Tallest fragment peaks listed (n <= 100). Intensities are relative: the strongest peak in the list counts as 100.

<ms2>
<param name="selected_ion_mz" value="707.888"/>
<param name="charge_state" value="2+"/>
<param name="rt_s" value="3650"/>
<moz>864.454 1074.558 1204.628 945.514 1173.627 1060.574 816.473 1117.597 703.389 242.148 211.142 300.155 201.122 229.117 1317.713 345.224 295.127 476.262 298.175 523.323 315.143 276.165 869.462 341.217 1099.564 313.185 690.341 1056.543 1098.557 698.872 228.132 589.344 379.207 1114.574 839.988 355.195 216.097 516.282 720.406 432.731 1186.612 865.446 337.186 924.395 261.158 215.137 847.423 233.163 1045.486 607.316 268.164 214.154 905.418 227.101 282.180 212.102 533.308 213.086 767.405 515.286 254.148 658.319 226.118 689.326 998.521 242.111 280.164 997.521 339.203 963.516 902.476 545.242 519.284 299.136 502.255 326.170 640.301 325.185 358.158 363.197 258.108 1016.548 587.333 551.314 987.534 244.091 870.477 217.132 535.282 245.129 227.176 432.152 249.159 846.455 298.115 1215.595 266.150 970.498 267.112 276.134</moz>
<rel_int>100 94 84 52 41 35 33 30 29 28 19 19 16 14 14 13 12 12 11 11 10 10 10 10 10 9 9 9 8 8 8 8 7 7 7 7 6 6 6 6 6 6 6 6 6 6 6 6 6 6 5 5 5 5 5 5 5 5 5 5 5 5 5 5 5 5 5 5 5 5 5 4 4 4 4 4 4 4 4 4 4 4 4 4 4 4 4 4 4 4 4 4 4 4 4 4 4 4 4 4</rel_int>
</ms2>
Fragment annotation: 864.454 -> y8 | 1204.628 -> y12 | 945.514 -> y9-H2O | 1060.574 -> y10 | 1117.597 -> y11 | 211.142 -> b2 | 1317.713 -> y13 | 298.175 -> b3 | 523.323 -> a6 | 276.165 -> y2 | 698.872 -> p-H2O²⁺ | 355.195 -> b4 | 432.731 -> y8²⁺ | 1186.612 -> y12-H2O | 337.186 -> b4-H2O | 847.423 -> y8-NH3 | 533.308 -> b6-H2O | 767.405 -> y7 | 254.148 -> internal GPV | 242.111 -> internal SGP | 280.164 -> b3-H2O | 963.516 -> y9 | 519.284 -> y5 | 502.255 -> y5-NH3 | 363.197 -> y3 | 551.314 -> b6
Peptide matches: {"PLSGPVPTFGVSTR": "99%"}
Molecular formula: C64H103N17O19; Theoretical neutral mass: 1413.7616 Da; Bonds covered: 10 of 13; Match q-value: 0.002; Peptide ends: one end was not made by the enzyme; Residues the ladder does not order: T8-F9, G10-V11, T13-R14

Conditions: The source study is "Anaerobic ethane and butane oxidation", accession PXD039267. Recorded for this sample: organism: enrichment culture dominated by Candidatus Alkanivorans nitratireducens; material: enrichment culture cells; treatment: butane and nitrate; time: Phase 2 (nitrite reduction after nitrate depletion); setting: anaerobic bioreactor. Proteolytic enzyme: trypsin. Spectra were recorded on Q Exactive using HCD fragmentation.